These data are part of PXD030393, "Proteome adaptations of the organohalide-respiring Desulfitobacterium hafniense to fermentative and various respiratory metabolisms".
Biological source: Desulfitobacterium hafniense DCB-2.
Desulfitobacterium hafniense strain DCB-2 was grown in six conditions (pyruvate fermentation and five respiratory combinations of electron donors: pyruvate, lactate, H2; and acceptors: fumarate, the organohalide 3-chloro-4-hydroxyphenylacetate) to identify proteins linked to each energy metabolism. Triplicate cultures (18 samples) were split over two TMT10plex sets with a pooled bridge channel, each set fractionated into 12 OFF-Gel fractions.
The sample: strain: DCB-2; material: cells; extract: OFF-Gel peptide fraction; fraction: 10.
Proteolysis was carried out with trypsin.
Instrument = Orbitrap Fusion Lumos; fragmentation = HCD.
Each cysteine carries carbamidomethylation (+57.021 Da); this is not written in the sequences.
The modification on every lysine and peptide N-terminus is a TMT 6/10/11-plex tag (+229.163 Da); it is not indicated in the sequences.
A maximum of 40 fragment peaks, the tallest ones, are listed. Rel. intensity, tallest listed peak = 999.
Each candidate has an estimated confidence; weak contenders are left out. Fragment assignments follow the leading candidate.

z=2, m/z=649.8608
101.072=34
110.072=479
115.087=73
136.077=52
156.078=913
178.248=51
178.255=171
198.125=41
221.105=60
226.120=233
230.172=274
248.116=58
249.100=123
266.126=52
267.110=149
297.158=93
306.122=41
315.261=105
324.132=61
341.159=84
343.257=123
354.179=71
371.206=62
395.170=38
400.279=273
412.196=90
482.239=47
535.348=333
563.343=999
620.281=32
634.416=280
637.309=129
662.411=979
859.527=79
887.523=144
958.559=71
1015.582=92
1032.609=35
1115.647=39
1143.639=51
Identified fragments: y1 156.078 | y3 341.159 | y4 412.196 | y6 637.309 | b1 343.257 | b2 400.279 | b3 563.343 | b4 662.411 | b6 887.523 | b7 958.559 | b8 1015.582 | b9 1143.639 | y2-H2O 266.126 | y2-NH3 267.110 | y3-NH3 324.132 | y4-NH3 395.170 | y6-NH3 620.281 | a1 315.261 | a3 535.348 | a4 634.416 | a6 859.527 | a9 1115.647 | internal PQ-CO 198.125 | internal PQ 226.120 | internal PQA 297.158 | internal PQAG 354.179 | internal PQAGQ 482.239 | Q immonium 101.072 | H immonium 110.072 | Y immonium 136.077 | tag ion 230.172
Assignment: IGYVPQAGQH - 0.99
Molecular formula: C56[13C]4H92N15[15N]O16 | Monoisotopic mass: 1297.6982 Da | Error: +6.8 ppm | Source protein: ABC transporter related (Dhaf_0043, B8FY07) | Protein's organism: Desulfitobacterium hafniense | Observed mass: 1297.707 Da | Cleavage: one end was not made by the enzyme | Residues whose order the peaks leave open: P5-Q6